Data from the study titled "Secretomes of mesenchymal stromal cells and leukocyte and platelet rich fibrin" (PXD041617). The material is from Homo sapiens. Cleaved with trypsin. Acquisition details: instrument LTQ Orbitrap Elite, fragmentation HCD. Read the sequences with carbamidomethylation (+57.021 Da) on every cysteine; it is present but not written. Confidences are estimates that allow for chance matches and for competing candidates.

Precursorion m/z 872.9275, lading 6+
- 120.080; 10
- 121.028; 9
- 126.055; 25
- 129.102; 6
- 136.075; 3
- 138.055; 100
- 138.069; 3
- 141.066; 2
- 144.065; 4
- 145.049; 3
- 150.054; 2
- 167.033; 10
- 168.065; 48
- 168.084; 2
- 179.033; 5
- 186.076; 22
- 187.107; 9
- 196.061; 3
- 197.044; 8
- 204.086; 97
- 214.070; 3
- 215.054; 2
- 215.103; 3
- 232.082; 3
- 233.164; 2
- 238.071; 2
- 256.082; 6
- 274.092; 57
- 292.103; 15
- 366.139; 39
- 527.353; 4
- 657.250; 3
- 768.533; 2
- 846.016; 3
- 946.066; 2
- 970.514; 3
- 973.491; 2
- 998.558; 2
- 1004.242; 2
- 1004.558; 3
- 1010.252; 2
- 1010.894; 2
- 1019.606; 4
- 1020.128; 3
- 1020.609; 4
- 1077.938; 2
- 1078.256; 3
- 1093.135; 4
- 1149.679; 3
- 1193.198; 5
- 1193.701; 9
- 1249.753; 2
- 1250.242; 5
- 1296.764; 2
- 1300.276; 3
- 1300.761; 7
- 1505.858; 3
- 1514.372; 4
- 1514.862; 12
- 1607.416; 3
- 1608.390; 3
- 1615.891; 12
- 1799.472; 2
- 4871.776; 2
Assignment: VSN[Glycan:HexNAc4Hex5NeuAc2]QTLSLFFTVLQDVPVRDLKPAIVK (0.90)
Modified residues: an N-glycan of composition HexNAc4Hex5NeuAc2 on N3
Mass error: +6.1 ppm
Cleavages seen: 11 of 26
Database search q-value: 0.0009
Source protein: Alpha-2-macroglobulin (A2M, P01023)
Organism: Homo sapiens
Observed mass: 5231.521 Da
Ion assignments:
ion	m/z
y(5)	527.35
y(7)	768.53
y(15) 2+	846.02
y(17) 2+	946.07
y(18) 2+	1019.61
y(19) 2+	1093.14
y(20) 2+	1149.68
y(21) 2+	1193.20
y(22) 2+	1249.75
y(23) 2+	1300.28
b(2)	187.11
y(1)-H2O	129.10
b(9)-NH3	973.49
oxonium HexNAc fragment	138.06
oxonium HexNAc fragment	144.07
oxonium HexNAc-2H2O	168.07
oxonium HexNAc-H2O	186.08
oxonium HexNAc	204.09
oxonium NeuAc-H2O	274.09
oxonium NeuAc	292.10
oxonium HexHexNAc	366.14
Y0 2+	1514.37
Y1 2+	1615.89
DV internal	215.10
imm F	120.08
y(21) 2+ isotope	1193.70
Y0 2+ isotope	1514.86